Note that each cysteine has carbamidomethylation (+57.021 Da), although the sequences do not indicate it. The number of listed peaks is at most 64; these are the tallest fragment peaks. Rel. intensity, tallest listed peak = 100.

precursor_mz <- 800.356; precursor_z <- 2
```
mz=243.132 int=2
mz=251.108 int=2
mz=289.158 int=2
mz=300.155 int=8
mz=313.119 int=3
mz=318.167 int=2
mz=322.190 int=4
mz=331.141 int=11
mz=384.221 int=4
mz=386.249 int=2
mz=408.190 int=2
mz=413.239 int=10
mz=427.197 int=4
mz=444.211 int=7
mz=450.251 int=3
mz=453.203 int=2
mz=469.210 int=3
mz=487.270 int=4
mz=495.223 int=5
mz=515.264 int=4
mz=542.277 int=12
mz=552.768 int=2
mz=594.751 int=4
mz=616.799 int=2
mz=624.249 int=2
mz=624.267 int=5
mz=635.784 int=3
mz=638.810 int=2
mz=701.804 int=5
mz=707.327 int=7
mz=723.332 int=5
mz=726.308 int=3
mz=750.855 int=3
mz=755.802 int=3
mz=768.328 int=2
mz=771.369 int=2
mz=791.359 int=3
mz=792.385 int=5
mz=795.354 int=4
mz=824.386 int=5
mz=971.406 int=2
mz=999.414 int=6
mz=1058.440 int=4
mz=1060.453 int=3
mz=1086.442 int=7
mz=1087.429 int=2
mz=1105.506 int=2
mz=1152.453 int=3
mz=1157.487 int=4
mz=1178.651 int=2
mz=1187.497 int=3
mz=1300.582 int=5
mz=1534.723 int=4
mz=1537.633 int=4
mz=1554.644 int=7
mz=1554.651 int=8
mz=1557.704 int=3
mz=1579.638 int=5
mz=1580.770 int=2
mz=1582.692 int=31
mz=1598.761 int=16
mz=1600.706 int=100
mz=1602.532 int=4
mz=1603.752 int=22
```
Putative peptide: ADLLESM[+15.9949]TVESM[+15.9949]NK
ID confidence: highly likely
Formula: C64H110N16O27S2; Calculated mass: 1598.7168 Da; Species: Akkermansia muciniphila; Measured neutral mass: 1598.697 Da
Peaks accounted for: {"y3": 408.190, "y4": 495.223, "y5": 624.267, "y6": 723.332, "y7": 824.386, "y8": 971.406, "y9": 1058.440, "y10": 1187.497, "y11": 1300.582, "y12^2": 707.327, "b3": 300.155, "b4": 413.239, "b5": 542.277, "b10": 1105.506, "parent-18^2": 791.359}
Looks chimeric with: QAMLASGM[+15.9949]SEEQFR (2+, m/z 800.86): y2 322.190, b3 331.141, b5 515.264, y8 999.414, y10 1157.487

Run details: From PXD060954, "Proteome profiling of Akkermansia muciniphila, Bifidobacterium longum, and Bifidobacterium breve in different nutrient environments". Sample species: Akkermansia muciniphila ATCC BAA-835. Experimental condition: strain: ATCC BAA-835; treatment: monoculture; medium: BHI base medium; material: cell pellet; time: 24 h. The peptides come from proteins digested with trypsin. These spectra were measured on timsTOF Pro.